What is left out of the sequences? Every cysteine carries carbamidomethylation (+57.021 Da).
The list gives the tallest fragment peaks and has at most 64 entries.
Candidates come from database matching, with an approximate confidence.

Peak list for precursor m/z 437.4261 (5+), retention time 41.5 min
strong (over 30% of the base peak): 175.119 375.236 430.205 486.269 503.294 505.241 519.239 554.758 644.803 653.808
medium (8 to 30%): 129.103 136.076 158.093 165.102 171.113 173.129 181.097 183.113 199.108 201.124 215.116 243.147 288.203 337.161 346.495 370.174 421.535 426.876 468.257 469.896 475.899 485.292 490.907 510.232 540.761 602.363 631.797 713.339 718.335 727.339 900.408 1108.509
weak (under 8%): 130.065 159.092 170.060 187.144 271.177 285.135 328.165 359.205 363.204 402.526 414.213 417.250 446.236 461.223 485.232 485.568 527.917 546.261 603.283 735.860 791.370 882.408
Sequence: HFREWGSHAPTFQVQSIR, probability 0.99
Formula: C99H143N31O26
Monoisotopic mass: 2182.0821 Da
Error: +5.5 ppm
Share of listed intensity explained: 69%
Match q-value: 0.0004
Protein: Beta-crystallin A4 (CRYBA4, P53673)
Protein positions: 175-192
Taxon: Homo sapiens
Order taken from the database: H1-F2, R3-S7
Fragment annotation:
375.236: y3
554.758: b9++
503.294: y4
519.239: b8++
175.119: y1
486.269: y4-NH3
644.803: b11-H2O++
653.808: b11++
173.129: internal SI-CO
602.363: y5
1108.509: b9
288.203: y2
183.113: internal SI-H2O
243.147: y4-H2O++
171.113: internal PT-CO
510.232: b8-H2O++
370.174: b9+++
199.108: internal PT
158.093: y1-NH3
727.339: b12++
201.124: internal SI
181.097: internal PT-H2O
718.335: b12-H2O++
900.408: b7
346.495: b8+++
271.177: y2-NH3
603.283: b10++
527.917: b13+++
402.526: b10+++
791.370: b13++
159.092: W immonium
485.568: b12+++ iso1
485.232: b12+++
285.135: b2
882.408: b7-H2O

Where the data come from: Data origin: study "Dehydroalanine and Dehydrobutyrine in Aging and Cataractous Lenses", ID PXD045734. Sampled organism(s): Homo sapiens. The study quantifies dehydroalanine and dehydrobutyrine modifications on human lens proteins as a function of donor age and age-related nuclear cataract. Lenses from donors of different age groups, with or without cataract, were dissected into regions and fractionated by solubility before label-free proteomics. Conditions of this sample: material: lens fiber cells; extract: urea-insoluble fraction; lens region: cortex. Protein cleavage by trypsin. The instrument was Q Exactive, and the fragmentation method was HCD.